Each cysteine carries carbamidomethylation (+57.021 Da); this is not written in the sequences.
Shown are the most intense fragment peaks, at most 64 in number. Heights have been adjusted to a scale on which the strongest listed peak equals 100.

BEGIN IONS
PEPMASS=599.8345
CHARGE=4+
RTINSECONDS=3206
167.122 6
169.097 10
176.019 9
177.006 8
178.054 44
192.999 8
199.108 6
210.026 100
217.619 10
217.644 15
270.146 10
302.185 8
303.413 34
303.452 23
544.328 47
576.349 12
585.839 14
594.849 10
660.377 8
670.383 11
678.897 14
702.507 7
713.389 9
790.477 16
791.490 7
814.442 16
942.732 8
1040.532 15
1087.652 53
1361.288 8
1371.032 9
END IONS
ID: LSVARGETPEPATPTVTLSSVKR - high
Modifications: none
Calculated mass: 2395.3071 Da
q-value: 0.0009
Stretches of unproven order: L1-E7, P9-E10, P11-A12, P14-V16, T17-L18, S19-R23
Ion assignments: 270.146 = int PAT, 544.328 = y10²⁺, 576.349 = y5, 585.839 = y11-H2O²⁺, 594.849 = y11²⁺, 670.383 = y13-NH3²⁺, 678.897 = y13²⁺, 713.389 = b7, 790.477 = y7, 814.442 = b8, 1040.532 = b10, 1087.652 = y10

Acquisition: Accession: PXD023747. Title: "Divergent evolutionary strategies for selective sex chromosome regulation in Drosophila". Sampled organism(s): Drosophila virilis. Experimental condition: treatment: FLAG-only control pull-down; extract: anti-FLAG affinity purification, on-bead tryptic digest. Protein cleavage by trypsin. Spectra were recorded on Q Exactive HF using HCD fragmentation.